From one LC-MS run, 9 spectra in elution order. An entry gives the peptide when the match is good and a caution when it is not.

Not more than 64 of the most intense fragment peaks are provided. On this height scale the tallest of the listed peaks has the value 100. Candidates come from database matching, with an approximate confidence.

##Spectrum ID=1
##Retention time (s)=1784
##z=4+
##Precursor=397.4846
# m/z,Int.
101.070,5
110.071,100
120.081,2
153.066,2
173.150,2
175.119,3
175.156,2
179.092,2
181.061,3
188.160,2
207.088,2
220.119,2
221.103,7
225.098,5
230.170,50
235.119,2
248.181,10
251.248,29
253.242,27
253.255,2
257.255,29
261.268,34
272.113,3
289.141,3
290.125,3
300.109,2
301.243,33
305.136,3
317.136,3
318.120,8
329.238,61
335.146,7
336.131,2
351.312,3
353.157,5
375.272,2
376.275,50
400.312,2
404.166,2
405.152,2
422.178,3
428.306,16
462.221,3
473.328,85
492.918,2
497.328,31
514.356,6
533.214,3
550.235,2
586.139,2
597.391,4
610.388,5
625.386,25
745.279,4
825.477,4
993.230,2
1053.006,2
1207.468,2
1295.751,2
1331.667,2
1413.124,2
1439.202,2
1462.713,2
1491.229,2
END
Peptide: [+229.1629]-VVS[-18.0106]QHSQHPK[+229.1629]
Est. probability: 90%
Next best: n/a
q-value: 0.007
Identified fragments:
376.275 y1
473.328 y2
610.388 y3
825.477 y5
329.238 b1
428.306 b2
497.328 b3
625.386 b4
301.243 a1
400.312 a2
597.391 a4
207.088 int(HS-18)
225.098 int(HS)
235.119 int(HP)
317.136 int(S[-18.0106]QH-18)
335.146 int(S[-18.0106]QH)
353.157 int(QHS)
422.178 int(S[-18.0106]QHS)
101.070 immonium Q
110.071 immonium H
230.170 cleaved tag

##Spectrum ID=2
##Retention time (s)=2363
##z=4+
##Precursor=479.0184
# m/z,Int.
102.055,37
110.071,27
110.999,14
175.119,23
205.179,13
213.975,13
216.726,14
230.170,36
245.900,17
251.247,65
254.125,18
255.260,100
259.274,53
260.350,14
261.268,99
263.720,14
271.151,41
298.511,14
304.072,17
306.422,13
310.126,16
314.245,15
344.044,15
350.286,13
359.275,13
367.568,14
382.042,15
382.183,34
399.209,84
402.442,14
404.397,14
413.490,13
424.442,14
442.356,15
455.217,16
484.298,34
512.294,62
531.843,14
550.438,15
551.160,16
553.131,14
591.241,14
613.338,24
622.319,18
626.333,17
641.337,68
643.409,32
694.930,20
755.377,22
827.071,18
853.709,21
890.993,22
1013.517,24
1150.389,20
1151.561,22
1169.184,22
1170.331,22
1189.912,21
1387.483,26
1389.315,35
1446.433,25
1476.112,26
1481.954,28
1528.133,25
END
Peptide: NRQLENENAALQK[+229.1629]R
Est. probability: 85%
Next best: n/a
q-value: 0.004
Identified fragments:
175.119 y1
271.151 b2
399.209 b3
512.294 b4
641.337 b5
755.377 b6
643.409 y3-17
254.125 b2-17
382.183 b3-17
484.298 a4
613.338 a5
102.055 immonium E
230.170 cleaved tag

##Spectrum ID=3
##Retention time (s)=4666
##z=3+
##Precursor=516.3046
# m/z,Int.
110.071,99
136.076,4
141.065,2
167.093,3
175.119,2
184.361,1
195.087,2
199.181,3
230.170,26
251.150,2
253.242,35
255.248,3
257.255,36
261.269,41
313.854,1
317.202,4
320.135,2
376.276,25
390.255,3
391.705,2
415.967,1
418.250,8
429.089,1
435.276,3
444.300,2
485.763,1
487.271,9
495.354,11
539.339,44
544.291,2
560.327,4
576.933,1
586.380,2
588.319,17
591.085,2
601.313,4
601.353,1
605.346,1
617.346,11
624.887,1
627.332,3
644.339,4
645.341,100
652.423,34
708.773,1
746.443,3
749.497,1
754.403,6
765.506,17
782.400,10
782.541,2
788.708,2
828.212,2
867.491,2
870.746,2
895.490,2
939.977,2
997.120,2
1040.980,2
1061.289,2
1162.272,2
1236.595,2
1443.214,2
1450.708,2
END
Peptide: [+229.1629]-STS[-18.0106]TGHLIYK[+229.1629]
Est. probability: 60%
Next best: [+229.1629]-STST[-18.0106]GHLIYK[+229.1629], probability 25%
These differ only in where the modification sits.
Identified fragments (best match):
376.276 y1
539.339 y2
652.423 y3
765.506 y4
317.202 b1
418.250 b2
487.271 b3
588.319 b4
645.341 b5
782.400 b6
391.705 b6^2+
895.490 b7
627.332 b5-18
390.255 a2
560.327 a4
617.346 a5
754.403 a6
867.491 a7
167.093 int(GH-28)
195.087 int(GH)
251.150 int(HL)
110.071 immonium H
136.076 immonium Y
230.170 cleaved tag

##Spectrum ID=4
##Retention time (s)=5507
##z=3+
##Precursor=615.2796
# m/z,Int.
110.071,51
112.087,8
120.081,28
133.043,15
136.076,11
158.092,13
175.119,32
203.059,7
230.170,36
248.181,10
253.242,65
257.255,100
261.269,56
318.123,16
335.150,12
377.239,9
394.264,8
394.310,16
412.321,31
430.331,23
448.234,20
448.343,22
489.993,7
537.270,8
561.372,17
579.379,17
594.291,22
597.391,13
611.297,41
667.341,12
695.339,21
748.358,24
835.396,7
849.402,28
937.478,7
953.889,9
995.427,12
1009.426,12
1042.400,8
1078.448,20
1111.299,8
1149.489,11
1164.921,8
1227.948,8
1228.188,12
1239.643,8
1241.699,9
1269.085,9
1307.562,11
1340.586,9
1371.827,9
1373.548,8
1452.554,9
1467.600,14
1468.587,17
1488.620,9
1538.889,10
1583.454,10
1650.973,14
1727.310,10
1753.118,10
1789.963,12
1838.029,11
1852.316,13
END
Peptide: [+229.1629]-FC[+57.0215]GTAS[-18.0106]C[+57.0215]THYLC[+57.0215]R
Est. probability: 90%
Next best: n/a
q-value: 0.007
Identified fragments:
175.119 y1
335.150 y2
448.234 y3
611.297 y4
748.358 y5
849.402 y6
1009.426 y7
1078.448 y8
1149.489 y9
1307.562 y11
1467.600 y12
377.239 b1
537.270 b2
594.291 b3
695.339 b4
835.396 b6
995.427 b7
158.092 y1-17
318.123 y2-17
667.341 a4
110.071 immonium H
112.087 immonium R-17
120.081 immonium F
133.043 immonium C(cam)
136.076 immonium Y
230.170 cleaved tag

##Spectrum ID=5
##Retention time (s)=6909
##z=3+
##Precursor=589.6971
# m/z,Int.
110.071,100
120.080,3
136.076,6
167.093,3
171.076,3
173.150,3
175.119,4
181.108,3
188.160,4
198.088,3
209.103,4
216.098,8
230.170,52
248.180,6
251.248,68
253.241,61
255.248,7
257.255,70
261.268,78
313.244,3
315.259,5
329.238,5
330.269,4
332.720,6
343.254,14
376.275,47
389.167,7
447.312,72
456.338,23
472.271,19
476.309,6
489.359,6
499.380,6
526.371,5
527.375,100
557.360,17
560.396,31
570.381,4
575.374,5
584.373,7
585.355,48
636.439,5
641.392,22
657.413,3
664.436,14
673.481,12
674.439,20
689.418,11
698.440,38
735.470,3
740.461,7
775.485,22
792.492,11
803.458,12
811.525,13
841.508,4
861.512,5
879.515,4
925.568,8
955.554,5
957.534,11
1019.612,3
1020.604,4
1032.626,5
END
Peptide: [+229.1629]-AGNILLNTVGHAK[+229.1629] as its M+1 isotope
Est. probability: 99%
Next best: n/a
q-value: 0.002
Identified fragments:
376.275 y1
447.312 y2
584.373 y3
641.392 y4
740.461 y5
841.508 y6
955.554 y7
472.271 b3
585.355 b4
698.440 b5
811.525 b6
925.568 b7
557.360 a4
110.071 immonium H
230.170 cleaved tag
Likely also present: [+229.1629]-LIAHAGSLTNLAK[+229.1629] (3+, m/z 589.70): b2 456.338, b3 527.375, y3 560.396, b4 664.436, y4 674.439, b5 735.470, y5 775.485, b6 792.492, y8 1032.626

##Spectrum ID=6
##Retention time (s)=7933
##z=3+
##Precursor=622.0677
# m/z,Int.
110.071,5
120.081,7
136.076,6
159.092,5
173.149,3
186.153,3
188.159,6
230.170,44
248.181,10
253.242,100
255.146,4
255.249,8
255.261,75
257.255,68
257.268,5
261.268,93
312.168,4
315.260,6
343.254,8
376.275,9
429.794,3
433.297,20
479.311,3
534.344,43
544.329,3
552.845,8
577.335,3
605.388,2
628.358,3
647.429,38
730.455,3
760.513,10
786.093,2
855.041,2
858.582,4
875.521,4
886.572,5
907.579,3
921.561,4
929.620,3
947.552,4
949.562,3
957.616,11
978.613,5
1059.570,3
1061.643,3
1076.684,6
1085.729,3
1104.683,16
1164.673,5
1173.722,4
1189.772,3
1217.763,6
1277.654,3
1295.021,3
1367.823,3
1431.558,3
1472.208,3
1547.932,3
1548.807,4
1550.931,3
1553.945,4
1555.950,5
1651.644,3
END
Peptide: [+229.1629]-IK[+229.1629]GEAFILTGK[+229.1629]
Est. probability: 75%
Next best: n/a
Identified fragments:
376.275 y1
433.297 y2
534.344 y3
647.429 y4
760.513 y5
907.579 y6
978.613 y7
1164.673 y9
343.254 b1
886.572 b4
957.616 b5
479.311 b5^2+
1104.683 b6
552.845 b6^2+
1217.763 b7
544.329 b6-17^2+
315.260 a1
858.582 a4
929.620 a5
1076.684 a6
1189.772 a7
120.081 immonium F
230.170 cleaved tag

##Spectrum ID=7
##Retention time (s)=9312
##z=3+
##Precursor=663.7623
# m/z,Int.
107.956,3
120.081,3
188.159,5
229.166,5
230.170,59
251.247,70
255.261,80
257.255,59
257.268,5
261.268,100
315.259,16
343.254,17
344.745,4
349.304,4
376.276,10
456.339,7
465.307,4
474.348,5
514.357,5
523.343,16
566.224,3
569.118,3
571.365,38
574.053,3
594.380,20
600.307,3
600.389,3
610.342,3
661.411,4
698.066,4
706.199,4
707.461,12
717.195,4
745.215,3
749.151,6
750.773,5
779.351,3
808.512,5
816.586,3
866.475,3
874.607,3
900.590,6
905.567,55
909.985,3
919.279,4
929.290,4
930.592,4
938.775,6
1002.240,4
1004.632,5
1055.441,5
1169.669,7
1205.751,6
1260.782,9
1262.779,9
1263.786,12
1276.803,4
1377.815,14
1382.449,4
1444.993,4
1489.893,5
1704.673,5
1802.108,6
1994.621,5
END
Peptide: [+229.1629]-IIN[+0.9840]GK[+229.1629]VPTLAFK[+229.1629]
Est. probability: 90%
Next best: n/a
Identified fragments:
376.276 y1
523.343 y2
594.380 y3
707.461 y4
808.512 y5
905.567 y6
1004.632 y7
343.254 b1
456.339 b2
571.365 b3
315.259 a1
514.357 int(GK[+229.1629]V)
120.081 immonium F
230.170 cleaved tag

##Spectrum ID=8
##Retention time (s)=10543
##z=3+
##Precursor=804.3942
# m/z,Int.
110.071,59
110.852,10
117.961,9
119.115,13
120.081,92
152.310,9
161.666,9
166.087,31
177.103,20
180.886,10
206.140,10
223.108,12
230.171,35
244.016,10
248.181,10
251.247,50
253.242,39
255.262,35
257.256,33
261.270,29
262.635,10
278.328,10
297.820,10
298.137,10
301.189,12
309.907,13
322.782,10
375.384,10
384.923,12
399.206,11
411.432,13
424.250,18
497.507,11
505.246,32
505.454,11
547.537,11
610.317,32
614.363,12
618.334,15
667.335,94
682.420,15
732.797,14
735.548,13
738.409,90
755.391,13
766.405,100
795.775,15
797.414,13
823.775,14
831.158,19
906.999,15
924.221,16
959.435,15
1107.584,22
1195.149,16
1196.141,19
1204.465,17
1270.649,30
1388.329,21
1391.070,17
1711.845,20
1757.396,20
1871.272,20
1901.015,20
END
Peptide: [+229.1629]-HGADGVPPFYIHTMSTFTGF
Est. probability: 90%
Next best: n/a
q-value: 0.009
Identified fragments:
166.087 y1
223.108 y2
424.250 b2
610.317 b4
667.335 b5
766.405 b6
1107.584 b9
1270.649 b10
738.409 a6
505.246 int(PPFY)
618.334 int(PPFYI)
755.391 int(PPFYIH)
110.071 immonium H
120.081 immonium F
230.171 cleaved tag

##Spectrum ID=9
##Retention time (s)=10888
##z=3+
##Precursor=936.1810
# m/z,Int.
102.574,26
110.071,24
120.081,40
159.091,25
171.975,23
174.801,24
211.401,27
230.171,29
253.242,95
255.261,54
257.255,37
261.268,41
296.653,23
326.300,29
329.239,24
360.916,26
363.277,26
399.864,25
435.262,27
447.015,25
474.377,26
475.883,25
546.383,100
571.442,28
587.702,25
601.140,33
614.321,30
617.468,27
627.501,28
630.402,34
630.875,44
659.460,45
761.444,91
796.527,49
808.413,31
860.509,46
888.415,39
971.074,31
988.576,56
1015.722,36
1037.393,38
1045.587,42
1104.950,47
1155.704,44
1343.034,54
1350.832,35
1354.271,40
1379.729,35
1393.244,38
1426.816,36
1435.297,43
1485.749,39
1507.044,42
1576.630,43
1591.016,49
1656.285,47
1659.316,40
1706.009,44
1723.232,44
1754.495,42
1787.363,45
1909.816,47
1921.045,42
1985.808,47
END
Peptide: [+229.1629]-VTSIMVQGGSN[+0.9840]GFVQQFHIGIK[+229.1629]
Est. probability: 80%
Next best: n/a
Identified fragments:
546.383 y3
659.460 y4
796.527 y5
329.239 b1
630.402 b4
761.444 b5
860.509 b6
988.576 b7
1045.587 b8
110.071 immonium H
120.081 immonium F
230.171 cleaved tag

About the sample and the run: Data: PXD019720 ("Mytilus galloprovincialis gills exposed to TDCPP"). organism=Mytilus galloprovincialis. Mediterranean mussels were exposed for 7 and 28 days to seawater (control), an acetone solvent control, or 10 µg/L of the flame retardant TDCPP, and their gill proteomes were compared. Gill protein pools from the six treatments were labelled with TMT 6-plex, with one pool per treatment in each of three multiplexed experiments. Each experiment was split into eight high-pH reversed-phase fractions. Gill proteins extracted in urea/thiourea/CHAPS, pooled (4 gills), acetone-precipitated, reduced, alkylated, trypsin-digested, TMT6plex-labelled, high-pH reversed-phase fractionated (8 fractions); nanoLC-MS/MS on an LTQ Orbitrap Elite. Sample conditions: run type: fraction series; material: gills; mixed conditions: control, solvent control (acetone) and TDCPP 10 µg/L at 7 and 28 days; extract: high pH reversed-phase peptide fraction; fraction: fraction 8. The peptides result from digestion with trypsin. Spectra from LTQ Orbitrap Elite.